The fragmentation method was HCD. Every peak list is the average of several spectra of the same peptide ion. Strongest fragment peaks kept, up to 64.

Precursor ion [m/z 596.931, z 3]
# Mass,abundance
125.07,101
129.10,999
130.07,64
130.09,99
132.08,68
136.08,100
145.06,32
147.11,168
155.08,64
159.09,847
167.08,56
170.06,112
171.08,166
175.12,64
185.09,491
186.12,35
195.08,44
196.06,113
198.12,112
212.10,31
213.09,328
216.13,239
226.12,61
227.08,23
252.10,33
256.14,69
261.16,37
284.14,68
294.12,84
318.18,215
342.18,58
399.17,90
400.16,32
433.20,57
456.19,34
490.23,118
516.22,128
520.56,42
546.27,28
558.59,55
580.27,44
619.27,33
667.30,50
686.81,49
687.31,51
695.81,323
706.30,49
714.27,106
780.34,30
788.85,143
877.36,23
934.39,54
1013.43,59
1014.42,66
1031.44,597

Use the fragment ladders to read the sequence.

Charge 3+ and m/z 596.931 put the neutral mass of the precursor at 1787.771 Da.

The y-ion series, read from the C-terminus, with a start of 19.018 (water plus a proton):
y1 147.11: +128.09 = K
y2 261.16: +114.05 = N
y3 318.18: +57.02 = G
y4 433.20: +115.02 = tentatively D
y5 490.23: +57.03 = G
y6 619.27: +129.04 = E
y7 706.30: +87.03 = S
y9 877.36: +171.06 = possibly G + N
y10 934.39: +57.03 = G
y11 1031.44: +97.05 = P
Intact peptide (MH+) less the final y ion: 757.34 = a stretch of undetermined residues

With a proton (1.007) as the starting point, the b ladder from the N-terminus reads:
b2 213.09: +212.08 = possibly D + P
b3 399.17: +186.08 = W
b4 456.19: +57.02 = G

b 456.19 plus y 1031.44 differs from the neutral mass plus two protons by 302.16 = a stretch of undetermined residues

Putting the steps together: [gap 212.08]WG[gap 302.16]PG[gap 171.06]SEG[gap 115.02]GNK. This is not a full sequence.

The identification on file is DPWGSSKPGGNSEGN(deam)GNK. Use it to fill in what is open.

212.08 Da is DP, whose residues add up to 212.080.
302.16 Da is SSK, whose residues add up to 302.159.
171.06 Da is GN, whose residues add up to 171.064.
115.02 Da is N(deam), whose residues add up to 115.027.
Calculated mass 1787.771 Da; observed 1787.771 Da.

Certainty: 0.99
Peak assignments:
- y1-H2O, 129.10
- y1-NH3, 130.09
- GS internal, 145.06
- y1, 147.11
- PG internal, 155.08
- imm(W), 159.09
- a2, 185.09
- b2-H2O, 195.08
- SK-H2O internal, 198.12
- PGG internal, 212.10
- b2, 213.09
- SK internal, 216.13
- PW-CO internal, 256.14
- y2, 261.16
- PW internal, 284.14
- y3, 318.18
- b3, 399.17
- b3 isotope, 400.16
- y4, 433.20
- b4, 456.19
- y5, 490.23
- y11^2+, 516.22
- y17^3+, 558.59
- y12^2+, 580.27
- y6, 619.27
- y14^2+, 667.30
- y15-H2O^2+, 686.81
- y15-NH3^2+, 687.31
- y15^2+, 695.81
- y7, 706.30
- y16-NH3^2+, 780.34
- y16^2+, 788.85
- y9, 877.36
- y10, 934.39
- y11-H2O, 1013.43
- y11-NH3, 1014.42
- y11, 1031.44